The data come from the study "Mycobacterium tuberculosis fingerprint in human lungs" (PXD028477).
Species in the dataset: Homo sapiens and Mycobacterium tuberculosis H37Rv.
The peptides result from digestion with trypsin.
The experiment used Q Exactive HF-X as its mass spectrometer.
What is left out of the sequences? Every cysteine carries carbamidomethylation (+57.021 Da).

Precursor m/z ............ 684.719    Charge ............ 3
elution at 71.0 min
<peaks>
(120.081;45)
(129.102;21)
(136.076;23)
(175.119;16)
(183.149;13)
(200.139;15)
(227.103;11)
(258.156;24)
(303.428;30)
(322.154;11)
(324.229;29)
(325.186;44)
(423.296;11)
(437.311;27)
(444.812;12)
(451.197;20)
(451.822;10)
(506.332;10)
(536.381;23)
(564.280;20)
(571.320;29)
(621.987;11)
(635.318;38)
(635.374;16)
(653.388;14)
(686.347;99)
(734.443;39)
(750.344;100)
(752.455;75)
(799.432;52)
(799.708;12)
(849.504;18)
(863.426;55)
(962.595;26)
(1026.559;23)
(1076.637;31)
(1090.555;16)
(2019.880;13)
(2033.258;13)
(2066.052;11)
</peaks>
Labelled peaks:
- y1, 175.12
- y2, 322.15
- y3, 451.20
- y4, 564.28
- y5, 635.32
- y6, 750.34
- y7, 863.43
- y9, 1090.56
- b4, 423.30
- b5, 536.38
- b7, 752.46
- b8, 849.50
- b9, 962.60
- b10, 1076.64
- y2-CH4SO, 258.16
- y5-CH4SO, 571.32
- y6-CH4SO, 686.35
- y7-CH4SO, 799.43
- y9-CH4SO, 1026.56
- b7-H2O, 734.44
- internal EP, 227.10
- internal PLL, 324.23
- internal PIN, 325.19
- internal PLLL, 437.31
- internal PLLLSE, 653.39
Top candidate: VPLLLSEPINIIDALEM[+15.9949]R
Estimated probability: 99%
Molecular formula: C92H158N22O28S | Calculated mass: 2051.1337 Da | Explained intensity: 77% | Protein match: Apolipoprotein B-100 (APOB, P04114) | Position in protein: 2026-2043 | Protein's organism: Homo sapiens